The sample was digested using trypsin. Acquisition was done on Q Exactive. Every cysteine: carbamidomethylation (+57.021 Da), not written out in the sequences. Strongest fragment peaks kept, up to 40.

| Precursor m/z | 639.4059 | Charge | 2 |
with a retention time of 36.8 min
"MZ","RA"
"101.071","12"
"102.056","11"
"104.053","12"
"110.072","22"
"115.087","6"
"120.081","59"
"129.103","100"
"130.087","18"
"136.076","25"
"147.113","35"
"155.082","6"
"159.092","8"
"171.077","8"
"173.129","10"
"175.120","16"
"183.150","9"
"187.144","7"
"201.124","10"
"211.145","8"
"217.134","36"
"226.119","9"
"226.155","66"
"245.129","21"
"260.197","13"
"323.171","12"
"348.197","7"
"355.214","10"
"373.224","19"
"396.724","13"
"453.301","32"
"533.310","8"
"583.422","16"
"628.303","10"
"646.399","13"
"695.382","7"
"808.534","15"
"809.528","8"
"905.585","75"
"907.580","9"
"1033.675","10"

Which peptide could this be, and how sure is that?
FPKPPQPIILK, almost certain, 99%

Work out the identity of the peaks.
147.11: y1; 260.20: y2; 583.42: y5; 808.53: y7; 905.59: y8; 453.30: y8++; 1033.68: y9; 245.13: b2; 373.22: b3; 695.38: b6; 348.20: b6++; 396.72: b7++; 129.10: y1-H2O; 130.09: y1-NH3; 355.21: b3-H2O; 217.13: a2; 183.15: PI-CO internal; 211.15: PI internal; 226.12: PQ internal; 226.16: PK internal; 323.17: PPQ internal; 533.31: PPQPI internal; 101.07: Imm-Q; 120.08: Imm-F